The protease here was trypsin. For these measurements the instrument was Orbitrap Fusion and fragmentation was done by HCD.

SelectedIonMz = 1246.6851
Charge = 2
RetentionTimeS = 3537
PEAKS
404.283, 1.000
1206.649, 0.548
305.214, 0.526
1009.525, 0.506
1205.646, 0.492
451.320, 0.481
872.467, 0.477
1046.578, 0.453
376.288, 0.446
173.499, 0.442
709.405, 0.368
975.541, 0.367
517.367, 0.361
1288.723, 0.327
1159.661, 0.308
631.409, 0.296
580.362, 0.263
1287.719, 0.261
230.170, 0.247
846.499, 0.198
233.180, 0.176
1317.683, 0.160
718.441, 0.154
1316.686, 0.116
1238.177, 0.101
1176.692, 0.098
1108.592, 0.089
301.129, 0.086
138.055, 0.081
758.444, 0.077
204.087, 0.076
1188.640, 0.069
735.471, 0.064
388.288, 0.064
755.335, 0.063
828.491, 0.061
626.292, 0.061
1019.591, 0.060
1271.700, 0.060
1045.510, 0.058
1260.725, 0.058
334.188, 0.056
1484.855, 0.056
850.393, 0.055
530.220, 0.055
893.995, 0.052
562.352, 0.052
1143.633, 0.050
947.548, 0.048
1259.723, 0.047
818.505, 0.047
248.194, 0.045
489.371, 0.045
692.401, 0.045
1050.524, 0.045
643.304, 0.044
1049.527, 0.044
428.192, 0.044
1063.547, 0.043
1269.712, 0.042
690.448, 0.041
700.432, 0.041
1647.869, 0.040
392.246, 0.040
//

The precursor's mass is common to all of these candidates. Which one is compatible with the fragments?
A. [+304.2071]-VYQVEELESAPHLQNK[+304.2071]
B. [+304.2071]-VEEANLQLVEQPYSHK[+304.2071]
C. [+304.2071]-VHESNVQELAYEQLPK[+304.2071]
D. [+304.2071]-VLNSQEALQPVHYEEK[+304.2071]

Answer: D, [+304.2071]-VLNSQEALQPVHYEEK[+304.2071].

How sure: secure, 99%
Peak annotations:
451.32,y1
580.36,y2
709.41,y3
872.47,y4
1009.53,y5
1108.59,y6
1205.65,y7
404.28,b1
517.37,b2
631.41,b3
718.44,b4
846.50,b5
975.54,b6
1046.58,b7
1159.66,b8
1287.72,b9
562.35,y2-18
1316.69,y8-17
700.43,b4-18
828.49,b5-18
1269.71,b9-18
376.29,a1
489.37,a2
690.45,a4
818.51,a5
947.55,a6
1259.72,a9
1238.18,parent-17(2+)
301.13,int HY
334.19,int PVH
626.29,int PVHYE
755.34,int PVHYEE
305.21,whole tag
1206.65,y7 M+1
1260.73,a9 M+1
1288.72,b9 M+1
1317.68,y8-17 M+1